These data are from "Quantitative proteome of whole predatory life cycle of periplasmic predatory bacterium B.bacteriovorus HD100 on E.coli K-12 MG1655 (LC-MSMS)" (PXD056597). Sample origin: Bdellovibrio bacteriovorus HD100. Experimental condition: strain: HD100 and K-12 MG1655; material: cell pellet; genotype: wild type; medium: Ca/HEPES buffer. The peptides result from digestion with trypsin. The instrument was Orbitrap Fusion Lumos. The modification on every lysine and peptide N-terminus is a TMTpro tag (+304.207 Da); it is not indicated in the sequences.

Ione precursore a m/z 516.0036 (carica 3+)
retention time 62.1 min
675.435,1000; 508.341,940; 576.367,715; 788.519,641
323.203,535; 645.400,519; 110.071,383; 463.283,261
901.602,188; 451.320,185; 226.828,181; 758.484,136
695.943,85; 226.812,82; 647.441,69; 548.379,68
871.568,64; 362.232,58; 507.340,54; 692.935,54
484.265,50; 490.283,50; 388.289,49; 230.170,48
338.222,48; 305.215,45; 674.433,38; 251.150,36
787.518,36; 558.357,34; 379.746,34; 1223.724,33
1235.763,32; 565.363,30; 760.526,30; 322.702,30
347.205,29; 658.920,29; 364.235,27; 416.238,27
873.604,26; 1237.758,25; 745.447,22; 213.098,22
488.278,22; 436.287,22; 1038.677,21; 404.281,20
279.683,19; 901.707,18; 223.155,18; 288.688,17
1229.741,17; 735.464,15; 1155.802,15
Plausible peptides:
#1 GTIVLLHGK [secure]
Calculated mass: 1544.9899 Da
Explained intensity: 82%
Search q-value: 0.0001
Protein's organism: Bdellovibrio bacteriovorus
Order taken from the database: none
Fragment ions:
imm. H	110.071
LH-CO internal	223.155
LH internal	251.150
whole tag	305.215
y3++	323.203
b1	362.232
LLH internal	364.235
y4++	379.746
y5++	436.287
y1	451.320
b2	463.283
y2	508.341
b3-H2O	558.357
b3	576.367
y3	645.400
a4	647.441
b4	675.435
y4	758.484
a5	760.526
b5	788.519
y5	871.568
a6	873.604
b6	901.602